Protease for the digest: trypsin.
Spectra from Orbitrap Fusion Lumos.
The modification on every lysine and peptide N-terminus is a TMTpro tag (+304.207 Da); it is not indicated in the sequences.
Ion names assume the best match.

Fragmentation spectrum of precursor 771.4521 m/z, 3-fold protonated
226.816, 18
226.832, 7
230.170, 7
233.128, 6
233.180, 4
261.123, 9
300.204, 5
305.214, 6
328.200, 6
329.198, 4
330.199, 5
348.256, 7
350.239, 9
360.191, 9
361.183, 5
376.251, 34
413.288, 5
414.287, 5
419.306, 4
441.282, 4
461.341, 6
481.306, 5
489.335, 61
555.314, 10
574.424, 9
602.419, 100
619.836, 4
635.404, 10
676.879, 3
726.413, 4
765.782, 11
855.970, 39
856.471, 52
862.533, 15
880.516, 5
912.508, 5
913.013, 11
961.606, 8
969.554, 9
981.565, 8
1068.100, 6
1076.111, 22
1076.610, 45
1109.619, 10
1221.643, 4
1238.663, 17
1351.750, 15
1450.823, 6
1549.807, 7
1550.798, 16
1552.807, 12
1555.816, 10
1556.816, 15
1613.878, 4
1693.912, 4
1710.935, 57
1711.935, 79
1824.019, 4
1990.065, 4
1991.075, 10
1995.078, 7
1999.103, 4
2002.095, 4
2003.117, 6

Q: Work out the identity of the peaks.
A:
mz,ion
361.18,y_3
880.52,y_5
981.57,y_6
1109.62,y_7
555.31,y_7 2+
1238.66,y_8
619.84,y_8 2+
1351.75,y_9
1450.82,y_10
1613.88,y_11
1710.94,y_12
855.97,y_12 2+
1824.02,y_13
912.51,y_13 2+
376.25,b_1
489.34,b_2
602.42,b_3
862.53,b_5
961.61,b_6
1221.64,y_8-NH3
1693.91,y_12-NH3
348.26,a_1
461.34,a_2
574.42,a_3
765.78,precursor-NH3 3+
233.13,internal PY-CO
261.12,internal PY
360.19,internal PYV
305.21,intact tag
856.47,y_12 2+ isotope
1711.94,y_12 isotope

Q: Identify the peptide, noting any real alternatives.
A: ALIPYVIEQTSKGER
Probability: 99%